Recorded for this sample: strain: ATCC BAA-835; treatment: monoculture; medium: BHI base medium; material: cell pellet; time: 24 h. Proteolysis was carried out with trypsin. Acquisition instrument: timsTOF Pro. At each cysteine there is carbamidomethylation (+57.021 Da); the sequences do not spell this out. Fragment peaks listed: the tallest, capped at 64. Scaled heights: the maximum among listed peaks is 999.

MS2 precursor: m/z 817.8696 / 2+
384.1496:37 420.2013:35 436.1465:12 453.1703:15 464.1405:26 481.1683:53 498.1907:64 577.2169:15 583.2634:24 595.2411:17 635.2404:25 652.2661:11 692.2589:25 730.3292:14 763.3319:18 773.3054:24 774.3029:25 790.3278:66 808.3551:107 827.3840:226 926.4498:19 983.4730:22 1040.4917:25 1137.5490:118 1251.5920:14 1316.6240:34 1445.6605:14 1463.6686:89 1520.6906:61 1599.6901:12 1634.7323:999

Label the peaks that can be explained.
384.1496 [b4]; 420.2013 [y4]; 481.1683 [b5-17]; 498.1907 [b5]; 583.2634 [y5]; 595.2411 [b6]; 635.2404 [b7-17]; 652.2661 [b7]; 692.2589 [b8-17]; 730.3292 [y6]; 808.3551 [b9]; 827.3840 [y7]; 926.4498 [y8]; 983.4730 [y9]; 1040.4917 [y10]; 1137.5490 [y11]; 1251.5920 [y12]; 1445.6605 [y14-18]; 1463.6686 [y14]; 1520.6906 [y15]; 1634.7323 [parent]

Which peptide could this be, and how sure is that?
NGPDNPGGVPFYGMGR
Confidence: very high

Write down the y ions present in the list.
y4, y5, y6, y7, y8, y9, y10, y11, y12, y14 and y15.

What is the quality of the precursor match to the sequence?
Calculated m/z: 817.8726; error: -3.7 ppm.

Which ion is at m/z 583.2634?
The identity of the m/z 583.2634 peak is y5: the last 5 residues (YGMGR), charge 1+.